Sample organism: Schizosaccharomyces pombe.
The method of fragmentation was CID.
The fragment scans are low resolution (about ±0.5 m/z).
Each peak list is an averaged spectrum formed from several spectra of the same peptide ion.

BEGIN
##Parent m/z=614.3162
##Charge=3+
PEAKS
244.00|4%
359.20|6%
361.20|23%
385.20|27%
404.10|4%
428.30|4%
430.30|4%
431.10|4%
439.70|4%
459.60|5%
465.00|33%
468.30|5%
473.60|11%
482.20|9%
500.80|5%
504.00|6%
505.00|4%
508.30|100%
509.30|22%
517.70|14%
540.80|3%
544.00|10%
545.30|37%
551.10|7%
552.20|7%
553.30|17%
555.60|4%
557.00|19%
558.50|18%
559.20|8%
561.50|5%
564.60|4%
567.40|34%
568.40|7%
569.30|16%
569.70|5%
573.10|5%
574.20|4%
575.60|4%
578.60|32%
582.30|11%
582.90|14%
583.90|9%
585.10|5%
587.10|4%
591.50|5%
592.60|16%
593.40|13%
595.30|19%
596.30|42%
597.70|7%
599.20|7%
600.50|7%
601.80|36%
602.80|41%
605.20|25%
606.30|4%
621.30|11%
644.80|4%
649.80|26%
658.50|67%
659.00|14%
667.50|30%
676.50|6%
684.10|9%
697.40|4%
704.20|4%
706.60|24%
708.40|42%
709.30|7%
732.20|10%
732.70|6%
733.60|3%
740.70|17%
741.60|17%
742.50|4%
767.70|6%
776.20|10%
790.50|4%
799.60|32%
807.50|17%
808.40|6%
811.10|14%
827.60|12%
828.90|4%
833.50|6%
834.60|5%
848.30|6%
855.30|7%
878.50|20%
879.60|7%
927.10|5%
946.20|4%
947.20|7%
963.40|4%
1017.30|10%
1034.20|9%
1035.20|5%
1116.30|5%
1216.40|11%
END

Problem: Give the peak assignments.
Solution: y3 +ADR = 361.20; y4 +F = 508.30; y5 +L = 621.30; y6 +S = 708.40; y7 +V = 807.50; y8 +A = 878.50; y13++ = 706.60; y15++ +DA = 799.60; b2 +WG = 244.00; b3 +D = 359.20; b4 +A = 430.30; b9 = 963.40; b9++ = 482.20; b10++ +A = 517.70; b11++ +V = 567.40; b13++ +SL = 667.50; b11-H2O++ = 558.50; b12-H2O++ = 601.80; b14-H2O++ = 732.20; y4 13C = 509.30; y6 13C = 709.30; y7 13C = 808.40; y8 13C = 879.60

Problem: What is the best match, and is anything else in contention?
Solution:
1. WGDAPVHSIAVSLFADR: confident

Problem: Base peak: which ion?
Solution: Identity of m/z 508.30: y4 - the last 4 residues (FADR), charge 1+.

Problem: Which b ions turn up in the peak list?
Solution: b2, b3, b4, b9, b10, b11 and b13.

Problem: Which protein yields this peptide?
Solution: O-glycoside alpha-1,2-mannosyltransferase omh1 (omh1, O60160), residues 309 to 325.